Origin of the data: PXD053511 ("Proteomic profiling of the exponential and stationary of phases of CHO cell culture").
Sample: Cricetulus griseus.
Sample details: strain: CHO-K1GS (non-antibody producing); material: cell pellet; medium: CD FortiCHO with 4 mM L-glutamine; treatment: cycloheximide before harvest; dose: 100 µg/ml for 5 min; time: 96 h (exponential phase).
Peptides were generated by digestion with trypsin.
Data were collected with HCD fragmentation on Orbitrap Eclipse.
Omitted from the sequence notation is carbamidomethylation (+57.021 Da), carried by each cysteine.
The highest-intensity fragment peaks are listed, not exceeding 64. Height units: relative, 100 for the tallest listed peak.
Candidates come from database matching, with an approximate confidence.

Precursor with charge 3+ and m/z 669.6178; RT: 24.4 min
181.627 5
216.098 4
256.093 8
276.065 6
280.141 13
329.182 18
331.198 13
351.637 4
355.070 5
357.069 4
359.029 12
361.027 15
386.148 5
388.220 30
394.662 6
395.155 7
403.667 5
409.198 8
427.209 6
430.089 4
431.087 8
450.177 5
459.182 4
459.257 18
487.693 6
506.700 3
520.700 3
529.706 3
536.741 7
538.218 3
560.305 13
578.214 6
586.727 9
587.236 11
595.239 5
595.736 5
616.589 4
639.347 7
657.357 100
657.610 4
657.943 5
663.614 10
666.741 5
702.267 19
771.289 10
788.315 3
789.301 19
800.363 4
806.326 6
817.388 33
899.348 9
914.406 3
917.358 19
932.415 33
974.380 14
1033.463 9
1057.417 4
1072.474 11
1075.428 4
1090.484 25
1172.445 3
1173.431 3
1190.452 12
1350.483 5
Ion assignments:
331.198 y3 +PSK
388.220 y4 +G
459.257 y5 +A
560.305 y6 +T
657.357 y7 +P
329.182 y7²⁺
817.388 y8 +C
409.198 y8²⁺
932.415 y9 +D
1033.463 y10 +T
1090.484 y11 +G
280.141 b3 +AAH
427.209 b4 +F
587.236 b5 +C
702.267 b6 +D
351.637 b6²⁺
789.301 b7 +S
395.155 b7²⁺
917.358 b8 +Q
459.182 b8²⁺
974.380 b9 +G
487.693 b9²⁺
1075.428 b10 +T
538.218 b10²⁺
1190.452 b11 +D
595.736 b11²⁺
1350.483 b12 +C
639.347 y7-H2O
800.363 y8-NH3
914.406 y9-H2O
1072.474 y11-H2O
536.741 y11-H2O²⁺
771.289 b7-H2O
386.148 b7-H2O²⁺
899.348 b8-H2O
450.177 b8-H2O²⁺
1057.417 b10-H2O
529.706 b10-NH3²⁺
1172.445 b11-H2O
1173.431 b11-NH3
586.727 b11-H2O²⁺
666.741 b12-H2O²⁺
663.614 precursor-H2O³⁺
216.098 int SQ
276.065 int CD
Likeliest peptide: AAHFCDSQGTDCPTAGPSK
Estimated probability: 99%
PTMs: only the fixed ones
Chemical formula: C81H123N25O31S2
Monoisotopic mass: 2005.8258 Da
Precursor error: +2.9 ppm
Matched intensity: 84%
Cleavages seen: 14 of 18
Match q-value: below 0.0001
Protein: ubiquitinyl hydrolase 1 (Usp36, A0A8C2MV67)
Residues whose order the peaks leave open: A1-H3, P17-K19